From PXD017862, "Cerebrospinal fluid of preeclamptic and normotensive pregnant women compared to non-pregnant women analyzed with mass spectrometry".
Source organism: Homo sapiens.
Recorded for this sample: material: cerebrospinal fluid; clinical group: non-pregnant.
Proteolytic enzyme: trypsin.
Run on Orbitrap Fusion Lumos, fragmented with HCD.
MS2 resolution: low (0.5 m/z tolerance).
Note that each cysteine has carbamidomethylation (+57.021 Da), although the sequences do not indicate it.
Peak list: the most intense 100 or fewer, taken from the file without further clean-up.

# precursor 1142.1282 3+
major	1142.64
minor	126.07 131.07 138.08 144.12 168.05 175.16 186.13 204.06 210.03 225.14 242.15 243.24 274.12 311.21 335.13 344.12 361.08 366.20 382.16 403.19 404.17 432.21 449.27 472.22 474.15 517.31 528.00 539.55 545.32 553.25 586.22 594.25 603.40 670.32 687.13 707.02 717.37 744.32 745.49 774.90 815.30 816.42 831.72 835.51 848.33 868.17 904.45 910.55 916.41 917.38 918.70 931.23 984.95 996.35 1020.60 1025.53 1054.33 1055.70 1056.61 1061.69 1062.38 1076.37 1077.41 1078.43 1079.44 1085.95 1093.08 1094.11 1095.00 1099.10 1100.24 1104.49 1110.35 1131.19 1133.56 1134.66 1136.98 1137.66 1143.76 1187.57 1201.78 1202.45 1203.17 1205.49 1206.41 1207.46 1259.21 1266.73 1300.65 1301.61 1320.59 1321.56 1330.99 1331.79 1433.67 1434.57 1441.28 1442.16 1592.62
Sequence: IQ[Deamidated]CAAGYEQSEHNVCQDIDECTAGTHNCR
Match confidence: 90%
Also possible: n/a
Theoretical neutral mass: 3423.3609 Da
Error: +0.5 ppm
Matched intensity: 29%
Bond coverage: 21 of 28
Protein: EGF-containing fibulin-like extracellular matrix protein 1 (EFEMP1, Q12805)
Observed mass: 3423.363 Da
Stretches of unproven order: I1-Q2, G6-Y7, E8-Q9, S10-E11, N13-Q16
Marked peaks:
175.16  y1
335.13  y2
168.05  y2 2+
449.27  y3
586.22  y4
687.13  y5
344.12  y5 2+
744.32  y6
815.30  y7
916.41  y8
1076.37  y9
1205.49  y10
603.40  y10 2+
1320.59  y11
1433.67  y12
717.37  y12 2+
774.90  y13 2+
1025.53  y17 2+
1094.11  y18 2+
1202.45  y20 2+
1330.99  y22 2+
1061.69  y27 3+
403.19  b3
474.15  b4
545.32  b5
996.35  b17 2+
1110.35  b19 2+
432.21  y3-NH3
670.32  y5-NH3
1187.57  y10-H2O
816.42  y7 isotope
917.38  y8 isotope
1077.41  y9 isotope
1206.41  y10 isotope
1321.56  y11 isotope
1434.57  y12 isotope